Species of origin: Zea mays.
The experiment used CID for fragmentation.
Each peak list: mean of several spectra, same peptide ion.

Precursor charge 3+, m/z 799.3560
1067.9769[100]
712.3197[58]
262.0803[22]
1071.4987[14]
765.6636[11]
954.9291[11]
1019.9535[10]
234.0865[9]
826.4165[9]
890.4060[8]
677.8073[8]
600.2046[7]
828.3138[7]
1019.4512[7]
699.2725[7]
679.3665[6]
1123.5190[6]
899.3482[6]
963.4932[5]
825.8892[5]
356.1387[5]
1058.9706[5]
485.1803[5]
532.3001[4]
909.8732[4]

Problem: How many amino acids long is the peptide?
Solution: The peptide has 20 residues.

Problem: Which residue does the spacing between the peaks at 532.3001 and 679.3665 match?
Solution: Here the gap is 147.0664, a match for phenylalanine (F) with its residue mass of 147.0684.

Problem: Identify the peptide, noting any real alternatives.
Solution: TC[+57.0215]PEEEDVEAIC[+57.0215]HFFNTIGK 0.99

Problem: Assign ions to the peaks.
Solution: a2 234.0865 | b2 262.0803 | int. PEE 356.1387 | int. PEEE 485.1803 | y5 532.3001 | int. PEEED 600.2046 | y6 679.3665 | int. PEEEDV 699.2725 | y18+++ 712.3197 | y19+++ 765.6636 | y14++ 825.8892 | y15++ 890.4060 | y16++ 954.9291 | y8 963.4932 | y17++ 1019.4512 | y17++ isotope 1019.9535 | y18-H2O++ 1058.9706 | y18++ 1067.9769 | y9 1123.5190